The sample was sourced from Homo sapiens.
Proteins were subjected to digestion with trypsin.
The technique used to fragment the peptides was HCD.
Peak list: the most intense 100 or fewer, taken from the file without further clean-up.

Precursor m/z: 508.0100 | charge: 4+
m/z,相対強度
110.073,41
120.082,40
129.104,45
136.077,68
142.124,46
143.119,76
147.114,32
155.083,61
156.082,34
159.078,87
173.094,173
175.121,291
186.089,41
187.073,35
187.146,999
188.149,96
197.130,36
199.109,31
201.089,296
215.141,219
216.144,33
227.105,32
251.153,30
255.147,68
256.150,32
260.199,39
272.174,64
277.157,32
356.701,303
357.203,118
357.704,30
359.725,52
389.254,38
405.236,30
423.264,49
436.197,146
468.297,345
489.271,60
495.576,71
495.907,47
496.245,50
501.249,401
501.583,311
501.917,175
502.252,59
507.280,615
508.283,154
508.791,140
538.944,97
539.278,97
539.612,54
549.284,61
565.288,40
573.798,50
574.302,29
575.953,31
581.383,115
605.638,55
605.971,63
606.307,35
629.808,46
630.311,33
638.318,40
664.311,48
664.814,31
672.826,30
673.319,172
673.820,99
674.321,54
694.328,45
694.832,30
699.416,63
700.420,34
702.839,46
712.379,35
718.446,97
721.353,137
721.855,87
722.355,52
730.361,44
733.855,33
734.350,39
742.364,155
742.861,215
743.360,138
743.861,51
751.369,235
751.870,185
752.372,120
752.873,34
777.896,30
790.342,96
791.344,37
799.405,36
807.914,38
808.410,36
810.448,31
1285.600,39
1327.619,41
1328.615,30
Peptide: TLAELPEEYRDFYARR 0.90
Theoretical neutral mass: 2028.0065 Da | Organism: Homo sapiens | Observed mass: 2028.011 Da | Order taken from the database: T1-L2, A3-E4, Y9-D11, F12-R15
Peak identities:
m/z 175.121: y1
m/z 356.701: y5^2
m/z 573.798: y8^2
m/z 638.318: y9^2
m/z 702.839: y10^2
m/z 751.369: y11^2
m/z 501.249: y11^3
m/z 807.914: y12^2
m/z 538.944: y12^3
m/z 605.638: y14^3
m/z 215.141: b2
m/z 565.288: y8-17^2
m/z 629.808: y9-17^2
m/z 694.328: y10-17^2
m/z 742.364: y11-18^2
m/z 742.861: y11-17^2
m/z 799.405: y12-17^2
m/z 197.130: b2-18
m/z 187.146: a2
m/z 173.094: AE-28 internal
m/z 199.109: PE-28 internal
m/z 201.089: AE internal
m/z 227.105: PE internal
m/z 790.342: PEEYRD internal
m/z 120.082: immonium F
m/z 136.077: immonium Y
m/z 188.149: a2 isotope
m/z 216.144: b2 isotope
m/z 357.203: y5^2 isotope
m/z 357.704: y5^2 2nd isotope
m/z 501.583: y11^3 isotope
m/z 501.917: y11^3 2nd isotope
m/z 502.252: y11^3 3rd isotope
m/z 539.278: y12^3 isotope
m/z 539.612: y12^3 2nd isotope
m/z 574.302: y8^2 isotope
m/z 605.971: y14^3 isotope
m/z 606.307: y14^3 2nd isotope
m/z 630.311: y9-17^2 isotope
m/z 694.832: y10-17^2 isotope
m/z 743.360: y11-17^2 isotope
m/z 743.861: y11-17^2 2nd isotope
m/z 751.870: y11^2 isotope
m/z 752.372: y11^2 2nd isotope
m/z 752.873: y11^2 3rd isotope
m/z 791.344: PEEYRD internal isotope
m/z 808.410: y12^2 isotope